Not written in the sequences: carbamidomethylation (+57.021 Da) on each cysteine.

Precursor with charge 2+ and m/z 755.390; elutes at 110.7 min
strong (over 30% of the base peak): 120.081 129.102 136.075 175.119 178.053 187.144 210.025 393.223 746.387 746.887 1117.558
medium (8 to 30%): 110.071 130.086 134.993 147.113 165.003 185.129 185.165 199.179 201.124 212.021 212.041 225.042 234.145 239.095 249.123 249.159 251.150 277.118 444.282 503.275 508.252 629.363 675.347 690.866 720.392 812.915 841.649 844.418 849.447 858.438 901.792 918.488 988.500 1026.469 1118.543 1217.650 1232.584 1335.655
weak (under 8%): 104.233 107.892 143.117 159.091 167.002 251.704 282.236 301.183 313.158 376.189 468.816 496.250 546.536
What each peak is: 120.081 F immonium, 175.119 y(1), 249.123 a(2), 277.118 b(2), 376.189 b(3), 393.223 y(3), 503.275 y(8)++, 508.252 y(4), 690.866 y(11)++, 720.392 y(6), 746.387 parent-H2O++, 746.887 parent-H2O++ isotope, 849.447 y(7), 1117.558 b(9), 1335.655 b(11)
Interpretation: EFVEREVIDFAR (very strong)
Calculated mass: 1508.7623 Da
Cleavages seen: 9 of 11
Source protein: Large ribosomal subunit protein mL43 (MRPL43, Q8N983)
Residues: 45-56

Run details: The study's record names Homo sapiens and Mus musculus. The digesting enzyme was trypsin. Spectra were acquired on Q Exactive.